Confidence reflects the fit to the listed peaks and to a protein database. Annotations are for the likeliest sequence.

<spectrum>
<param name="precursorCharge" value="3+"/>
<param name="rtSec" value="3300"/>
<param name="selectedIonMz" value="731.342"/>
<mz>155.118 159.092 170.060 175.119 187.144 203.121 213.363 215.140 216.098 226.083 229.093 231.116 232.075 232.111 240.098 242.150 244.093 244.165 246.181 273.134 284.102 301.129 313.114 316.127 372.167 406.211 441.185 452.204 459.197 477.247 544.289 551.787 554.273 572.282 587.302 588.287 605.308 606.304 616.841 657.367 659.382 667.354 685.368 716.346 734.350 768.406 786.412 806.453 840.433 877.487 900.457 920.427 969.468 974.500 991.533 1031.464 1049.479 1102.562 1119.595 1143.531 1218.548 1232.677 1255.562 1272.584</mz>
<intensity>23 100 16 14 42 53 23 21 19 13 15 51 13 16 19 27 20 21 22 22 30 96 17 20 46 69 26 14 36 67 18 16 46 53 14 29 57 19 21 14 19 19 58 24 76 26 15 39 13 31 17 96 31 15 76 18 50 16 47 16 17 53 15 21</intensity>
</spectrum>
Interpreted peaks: y2 246.181; y3 406.211; y4 477.247; y5 605.308; y6 734.350; y7 920.427; y8 1049.479; b2 301.129; b3 372.167; b4 459.197; b5 572.282; b6 685.368; b7 786.412; b8 900.457; b10 1143.531; b11 1272.584; y6-H2O 716.346; y7-NH3^2 452.204; y8-H2O 1031.464; b4-H2O 441.185; b5-H2O 554.273; b6-H2O 667.354; b7-H2O 768.406; b11-NH3 1255.562; a2 273.134; a5 544.289; a6 657.367; int. LT-CO 187.144; int. LT 215.140; int. TN 216.098; int. NE-H2O 226.083; int. NN 229.093; int. AC[Carbamidomethyl] 232.075; int. NE 244.093; int. EW 316.127; Imm-W 159.092
Top hit: YHASILTNNEEWEQAC[Carbamidomethyl]VK
Chance of being right: 0.99
Modified residues: carbamidomethylation on C16; Chemical formula: C95H142N26O32S; Calculated mass: 2191.0004 Da; Bonds covered: 14 of 17; Source protein: Cytosol aminopeptidase domain-containing protein (DPMN_170265, A0A9D4DXI0); Residues: 378-395; Taxon: Dreissena polymorpha; Stretches of unproven order: Y1-H2, N9-E10, V17-K18

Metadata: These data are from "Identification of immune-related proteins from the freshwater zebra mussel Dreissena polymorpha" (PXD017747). The material is from Dreissena polymorpha. Protease: trypsin. Acquired on Q Exactive HF.